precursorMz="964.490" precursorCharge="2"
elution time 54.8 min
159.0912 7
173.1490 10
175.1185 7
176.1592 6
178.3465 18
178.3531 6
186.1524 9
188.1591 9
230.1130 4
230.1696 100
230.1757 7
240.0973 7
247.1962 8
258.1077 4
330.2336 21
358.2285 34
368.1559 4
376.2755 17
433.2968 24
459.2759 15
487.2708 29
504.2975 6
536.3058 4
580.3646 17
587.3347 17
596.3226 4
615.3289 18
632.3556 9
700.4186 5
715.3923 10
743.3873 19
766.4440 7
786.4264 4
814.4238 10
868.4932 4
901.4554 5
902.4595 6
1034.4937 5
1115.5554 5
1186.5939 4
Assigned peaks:
376.2755,y1
433.2968,y2
580.3646,y3
766.4440,y4
358.2285,b1
487.2708,b2
615.3289,b3
743.3873,b4
814.4238,b5
901.4554,b6
330.2336,a1
459.2759,a2
587.3347,a3
715.3923,a4
786.4264,a5
230.1130,internal EQ-CO
240.0973,internal EQ-H2O
258.1077,internal EQ
159.0912,W immonium
230.1696,intact tag
902.4595,b6 M+1
Call: [TMT6plex]-QEQQASC[Carbamidomethyl]TWFGK[TMT6plex], 0.99
PTMs: a TMT 6/10/11-plex tag on the N-terminus, carbamidomethylation on C7 and a TMT 6/10/11-plex tag on K12
Calculated mass: 1926.9664 Da
Neutral mass: 1926.965 Da
Order not fixed by the main ion series: C7-T8

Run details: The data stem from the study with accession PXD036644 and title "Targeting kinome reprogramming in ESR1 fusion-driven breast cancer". Species in the dataset: Homo sapiens and Mus musculus. The protease here was trypsin. Spectra from LTQ Orbitrap, fragmentation method HCD.